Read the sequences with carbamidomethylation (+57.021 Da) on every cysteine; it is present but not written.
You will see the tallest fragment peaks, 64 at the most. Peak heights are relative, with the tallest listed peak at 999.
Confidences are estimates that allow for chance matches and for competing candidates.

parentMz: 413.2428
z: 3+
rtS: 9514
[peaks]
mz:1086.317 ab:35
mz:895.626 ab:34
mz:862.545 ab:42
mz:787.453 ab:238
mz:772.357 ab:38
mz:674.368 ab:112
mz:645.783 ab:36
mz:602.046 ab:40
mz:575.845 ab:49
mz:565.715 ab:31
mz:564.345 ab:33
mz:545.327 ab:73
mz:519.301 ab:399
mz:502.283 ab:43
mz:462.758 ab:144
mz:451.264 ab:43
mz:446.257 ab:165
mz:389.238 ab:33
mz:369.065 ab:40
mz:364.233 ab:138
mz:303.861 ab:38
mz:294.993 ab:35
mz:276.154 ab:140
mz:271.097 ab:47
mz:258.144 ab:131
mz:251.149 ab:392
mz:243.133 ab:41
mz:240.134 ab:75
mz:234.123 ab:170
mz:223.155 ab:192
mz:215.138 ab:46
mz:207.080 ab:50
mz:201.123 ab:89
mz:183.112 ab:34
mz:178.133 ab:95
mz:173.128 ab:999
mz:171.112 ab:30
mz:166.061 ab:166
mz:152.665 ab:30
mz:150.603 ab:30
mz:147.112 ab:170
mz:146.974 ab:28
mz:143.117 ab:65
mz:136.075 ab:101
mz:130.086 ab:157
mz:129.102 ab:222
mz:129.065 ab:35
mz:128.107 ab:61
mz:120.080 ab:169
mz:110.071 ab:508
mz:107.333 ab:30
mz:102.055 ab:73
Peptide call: SLLHLEVGLEK
How sure: 99%
Other contenders: nothing close
Monoisotopic mass: 1236.7078 Da
Mass error: -1.0 ppm
Share of listed intensity explained: 76%
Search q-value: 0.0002
Source protein: Bm6557 (bma-edc-4, A0A0H5S4G7)
Residues: 433-443
Taxon: Brugia malayi
Precursor neutral mass: 1236.707 Da
Residues the ladder does not order: none
Matched peaks:
147.112,y1
276.154,y2
389.238,y3
446.257,y4
545.327,y5
674.368,y6
787.453,y7
462.758,y8 2+
519.301,y9 2+
575.845,y10 2+
201.123,b2
451.264,b4
564.345,b5
129.102,y1-H2O
130.086,y1-NH3
258.144,y2-H2O
183.112,b2-H2O
173.128,a2
143.117,int(GL-CO)
171.112,int(GL)
215.138,int(LE-CO)
223.155,int(LH-CO)
243.133,int(LE)
251.149,int(LH)
364.233,int(LLH)
102.055,immonium E
110.071,immonium H

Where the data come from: The sample was obtained from Brugia malayi. Worm lysis in SDS/DTT, FASP trypsin digestion, optional Fbs1-GYR N-glycopeptide enrichment, PNGase F deglycosylation in 18O water; nanoLC C18 (Aurora 25 cm) 180 min gradient, Q Exactive, top-10 stepped-energy HCD, technical triplicates. Sample conditions: material: whole worms; time: adult male; treatment: PNGase F deglycosylation in 18O water; extract: total tryptic peptides (no enrichment). The proteins had been digested by trypsin. Note that the instrument was Q Exactive.